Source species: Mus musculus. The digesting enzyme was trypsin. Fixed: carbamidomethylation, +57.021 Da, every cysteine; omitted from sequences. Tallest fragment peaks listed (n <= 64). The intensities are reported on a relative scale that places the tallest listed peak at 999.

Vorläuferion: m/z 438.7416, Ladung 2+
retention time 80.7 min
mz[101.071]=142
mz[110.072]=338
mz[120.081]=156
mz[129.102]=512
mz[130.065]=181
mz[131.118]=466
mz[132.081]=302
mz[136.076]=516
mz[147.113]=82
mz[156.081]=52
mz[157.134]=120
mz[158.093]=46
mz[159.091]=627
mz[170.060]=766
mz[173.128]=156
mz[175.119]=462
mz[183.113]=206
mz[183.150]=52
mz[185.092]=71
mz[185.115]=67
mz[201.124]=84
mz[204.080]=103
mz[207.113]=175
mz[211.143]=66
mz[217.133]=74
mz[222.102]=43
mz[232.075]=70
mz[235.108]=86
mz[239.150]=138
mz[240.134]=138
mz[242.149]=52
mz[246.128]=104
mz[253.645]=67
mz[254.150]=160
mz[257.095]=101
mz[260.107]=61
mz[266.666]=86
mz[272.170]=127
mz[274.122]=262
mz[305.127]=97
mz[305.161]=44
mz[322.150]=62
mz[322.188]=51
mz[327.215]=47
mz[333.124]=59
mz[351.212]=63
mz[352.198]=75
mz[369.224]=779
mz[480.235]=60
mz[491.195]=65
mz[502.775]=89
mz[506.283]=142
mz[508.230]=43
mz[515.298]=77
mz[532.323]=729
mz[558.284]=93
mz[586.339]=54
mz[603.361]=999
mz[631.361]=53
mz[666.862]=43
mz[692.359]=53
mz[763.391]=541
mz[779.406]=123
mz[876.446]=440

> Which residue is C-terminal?
Arginine, symbol R.

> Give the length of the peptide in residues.
Its length is 7 residues.

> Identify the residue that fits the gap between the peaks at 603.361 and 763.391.
The spacing of 160.030 matches cysteine (C) with carbamidomethylation, whose residue mass is 160.031.

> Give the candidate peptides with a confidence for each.
* LCAPLFR (confidence 0.99)

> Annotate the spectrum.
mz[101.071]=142 [n/a]
mz[110.072]=338 [n/a]
mz[120.081]=156 [immonium F]
mz[129.102]=512 [n/a]
mz[130.065]=181 [n/a]
mz[131.118]=466 [n/a]
mz[132.081]=302 [n/a]
mz[136.076]=516 [n/a]
mz[147.113]=82 [n/a]
mz[156.081]=52 [n/a]
mz[157.134]=120 [n/a]
mz[158.093]=46 [y1-NH3]
mz[159.091]=627 [n/a]
mz[170.060]=766 [n/a]
mz[173.128]=156 [n/a]
mz[175.119]=462 [y1]
mz[183.113]=206 [n/a]
mz[183.150]=52 [n/a]
mz[185.092]=71 [n/a]
mz[185.115]=67 [n/a]
mz[201.124]=84 [n/a]
mz[204.080]=103 [n/a]
mz[207.113]=175 [n/a]
mz[211.143]=66 [n/a]
mz[217.133]=74 [n/a]
mz[222.102]=43 [n/a]
mz[232.075]=70 [n/a]
mz[235.108]=86 [n/a]
mz[239.150]=138 [n/a]
mz[240.134]=138 [n/a]
mz[242.149]=52 [n/a]
mz[246.128]=104 [a2]
mz[253.645]=67 [n/a]
mz[254.150]=160 [n/a]
mz[257.095]=101 [n/a]
mz[260.107]=61 [n/a]
mz[266.666]=86 [y4 2+]
mz[272.170]=127 [n/a]
mz[274.122]=262 [b2]
mz[305.127]=97 [n/a]
mz[305.161]=44 [y2-NH3]
mz[322.150]=62 [n/a]
mz[322.188]=51 [y2]
mz[327.215]=47 [n/a]
mz[333.124]=59 [n/a]
mz[351.212]=63 [n/a]
mz[352.198]=75 [n/a]
mz[369.224]=779 [n/a]
mz[480.235]=60 [n/a]
mz[491.195]=65 [n/a]
mz[502.775]=89 [n/a]
mz[506.283]=142 [n/a]
mz[508.230]=43 [n/a]
mz[515.298]=77 [y4-NH3]
mz[532.323]=729 [y4]
mz[558.284]=93 [n/a]
mz[586.339]=54 [y5-NH3]
mz[603.361]=999 [y5]
mz[631.361]=53 [n/a]
mz[666.862]=43 [n/a]
mz[692.359]=53 [n/a]
mz[763.391]=541 [y6]
mz[779.406]=123 [n/a]
mz[876.446]=440 [n/a]
Further peaks fit a co-eluting peptide: WYASLQKPSWHPPR, 4+, precursor 438.98. Ions: 272.17: y2; 369.22: y3; 506.28: y4; 692.36: y5; 876.45: y7